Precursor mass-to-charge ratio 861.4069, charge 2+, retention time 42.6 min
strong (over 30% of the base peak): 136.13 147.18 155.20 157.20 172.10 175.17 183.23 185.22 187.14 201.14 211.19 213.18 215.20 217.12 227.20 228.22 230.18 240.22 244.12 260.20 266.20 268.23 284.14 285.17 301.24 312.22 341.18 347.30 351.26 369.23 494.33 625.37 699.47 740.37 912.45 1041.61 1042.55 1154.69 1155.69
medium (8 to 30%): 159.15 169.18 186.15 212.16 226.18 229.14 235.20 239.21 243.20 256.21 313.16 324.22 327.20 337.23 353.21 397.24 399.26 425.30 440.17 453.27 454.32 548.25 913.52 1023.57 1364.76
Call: GNEGPILEGDDMFSLK
Chance of being right: 0.99
Other candidates: none in contention
Monoisotopic mass: 1720.7978 Da
Error: +0.8 ppm
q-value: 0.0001
Source protein: Putative rRNA methyltransferase (107963983, A0A7M7II55)
Residues: 398-413
Neutral mass: 1720.799 Da
Order taken from the database: G1-N2, P5-I6, G9-D10
Explained peaks:
* 147.18 = y1
* 172.10 = b2
* 243.20 = y2-NH3
* 260.20 = y2
* 284.14 = b3-NH3
* 301.24 = b3
* 341.18 = b4-NH3
* 347.30 = y3
* 494.33 = y4
* 625.37 = y5
* 740.37 = y6
* 912.45 = y8
* 913.52 = y8 isotope
* 1023.57 = y9-H2O
* 1041.61 = y9
* 1042.55 = y9 isotope
* 1154.69 = y10
* 1155.69 = y10 isotope
* 1364.76 = y12

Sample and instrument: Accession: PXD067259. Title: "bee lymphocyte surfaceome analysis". The sample was sourced from Apis mellifera. The sample: material: hemocytes; extract: cell-surface tryptic shaving peptides. The protease here was trypsin. Fragmentation was carried out by HCD, with Orbitrap Exploris 240 as the instrument. Fragment masses are of low resolution, good to about 0.5 m/z.